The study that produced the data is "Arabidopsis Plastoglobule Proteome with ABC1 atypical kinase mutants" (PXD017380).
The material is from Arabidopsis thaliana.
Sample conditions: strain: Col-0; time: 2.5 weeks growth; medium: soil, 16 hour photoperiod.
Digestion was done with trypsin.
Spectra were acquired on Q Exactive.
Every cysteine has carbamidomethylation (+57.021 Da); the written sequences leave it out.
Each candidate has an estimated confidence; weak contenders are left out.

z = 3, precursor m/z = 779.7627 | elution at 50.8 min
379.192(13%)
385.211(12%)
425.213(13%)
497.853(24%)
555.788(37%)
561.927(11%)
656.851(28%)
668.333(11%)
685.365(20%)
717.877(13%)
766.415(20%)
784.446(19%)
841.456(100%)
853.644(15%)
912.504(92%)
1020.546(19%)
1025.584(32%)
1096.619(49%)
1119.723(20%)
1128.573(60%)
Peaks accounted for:
mz,ion
385.21,b4
425.21,y3
668.33,y5-NH3
685.37,y5
766.42,b8
784.45,y6
841.46,y7
912.50,y8
1020.55,y20^2
1025.58,y9
1096.62,y10
1128.57,b12
Possible sequences:
#1 TPVSPVNAFGTGIALAGVFLYSR 0.99
Modifications: none | Calculated monoisotopic mass: 2336.2529 Da | Precursor error: +5.7 ppm | Matched intensity: 74% | Backbone bonds with an ion: 11 of 22 | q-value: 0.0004